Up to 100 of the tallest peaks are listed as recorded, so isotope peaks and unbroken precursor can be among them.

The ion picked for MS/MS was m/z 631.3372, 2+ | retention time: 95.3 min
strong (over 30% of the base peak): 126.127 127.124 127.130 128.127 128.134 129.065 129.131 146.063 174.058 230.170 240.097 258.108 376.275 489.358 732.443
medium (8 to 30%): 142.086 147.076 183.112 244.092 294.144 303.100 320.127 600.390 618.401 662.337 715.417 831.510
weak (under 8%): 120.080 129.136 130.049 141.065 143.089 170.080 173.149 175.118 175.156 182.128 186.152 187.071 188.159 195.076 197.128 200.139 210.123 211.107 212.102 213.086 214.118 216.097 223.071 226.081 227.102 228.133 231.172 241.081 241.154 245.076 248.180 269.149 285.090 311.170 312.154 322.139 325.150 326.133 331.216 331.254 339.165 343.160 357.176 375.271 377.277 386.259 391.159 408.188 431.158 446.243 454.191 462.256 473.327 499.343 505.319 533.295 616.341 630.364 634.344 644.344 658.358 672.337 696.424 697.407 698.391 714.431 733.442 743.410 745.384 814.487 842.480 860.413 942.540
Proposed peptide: [+42.0106]-MEQVNELK[+229.1629] (0.99)
Elemental formula: C51[13C]4H93N12[15N]O18S | Monoisotopic mass: 1260.6587 Da | Mass error: +0.9 ppm | Backbone bonds with an ion: 7 of 7 | Source protein: Stress-induced-phosphoprotein 1 (STIP1, P31948) | Taxon: Homo sapiens | Measured neutral mass: 1260.660 Da
Peak identities: [(126.127, "reporter"), (127.124, "reporter"), (127.130, "reporter"), (128.127, "reporter"), (128.134, "reporter"), (129.131, "reporter"), (129.136, "reporter"), (146.063, "a1"), (174.058, "b1"), (200.139, "int(QV-CO)"), (214.118, "int(VN)"), (216.097, "int(NE-CO)"), (226.081, "int(NE-H2O)"), (228.133, "int(QV)"), (230.170, "intact tag"), (231.172, "intact tag iso1"), (240.097, "int(EQ-H2O)"), (244.092, "int(NE)"), (258.108, "int(EQ)"), (285.090, "b2-H2O"), (303.100, "b2"), (325.150, "int(VNE-H2O)"), (339.165, "int(EQV-H2O)"), (343.160, "int(VNE)"), (357.176, "int(EQV)"), (376.275, "y1"), (377.277, "y1 iso1"), (431.158, "b3"), (489.358, "y2"), (600.390, "y3-H2O"), (618.401, "y3"), (714.431, "y4-H2O"), (715.417, "y4-NH3"), (732.443, "y4"), (733.442, "y4 iso1"), (814.487, "y5-NH3"), (831.510, "y5"), (942.540, "y6-NH3")]

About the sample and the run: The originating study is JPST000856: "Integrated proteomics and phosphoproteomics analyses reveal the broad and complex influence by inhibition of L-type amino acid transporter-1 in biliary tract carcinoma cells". The sample was taken from Homo sapiens. Sample conditions: strain: HuCCT1; material: biliary tract cancer cells; extract: whole proteome. The digest was prepared with trypsin. Mass spectrometer: Q Exactive.